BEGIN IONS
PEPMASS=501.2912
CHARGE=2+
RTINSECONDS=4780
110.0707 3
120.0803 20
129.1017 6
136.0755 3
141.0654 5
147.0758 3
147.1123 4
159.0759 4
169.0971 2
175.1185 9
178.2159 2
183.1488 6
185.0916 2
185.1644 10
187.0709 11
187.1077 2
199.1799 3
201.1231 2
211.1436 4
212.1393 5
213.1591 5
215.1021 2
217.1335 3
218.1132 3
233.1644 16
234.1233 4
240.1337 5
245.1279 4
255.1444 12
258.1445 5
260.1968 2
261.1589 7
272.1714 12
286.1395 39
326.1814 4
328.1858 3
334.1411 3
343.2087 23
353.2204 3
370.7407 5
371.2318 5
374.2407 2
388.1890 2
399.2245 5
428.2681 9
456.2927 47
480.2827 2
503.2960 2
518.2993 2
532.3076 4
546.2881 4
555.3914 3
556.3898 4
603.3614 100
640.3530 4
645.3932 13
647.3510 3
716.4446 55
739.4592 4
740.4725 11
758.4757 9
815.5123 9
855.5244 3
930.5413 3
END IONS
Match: ADVLFIAPR (almost certain, 99%)
Modifications: none
Theoretical neutral mass: 1000.5706 Da
Backbone bonds with an ion: 8 of 8
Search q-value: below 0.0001
From protein: Nicastrin (NCSTN, Q92542)
Species: Homo sapiens
Assigned peaks:
175.1185 → y1
272.1714 → y2
343.2087 → y3
456.2927 → y4
603.3614 → y5
716.4446 → y6
815.5123 → y7
930.5413 → y8
187.0709 → b2
286.1395 → b3
399.2245 → b4
546.2881 → b5
255.1444 → y2-NH3
326.1814 → y3-NH3
159.0759 → a2
258.1445 → a3
518.2993 → a5
169.0971 → internal AP
185.1644 → internal VL-CO
187.1077 → internal DV-CO
213.1591 → internal VL
215.1021 → internal DV
233.1644 → internal LF-CO
261.1589 → internal LF
328.1858 → internal DVL
374.2407 → internal LFI
120.0803 → imm(F)

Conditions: Sample from Homo sapiens. Sample details: material: retinal pigment epithelium, organelle-enriched fraction; clinical group: early AMD (Minnesota Grading System stage 2). Digestion of the proteins employed trypsin. Acquisition was done on Orbitrap Fusion Lumos.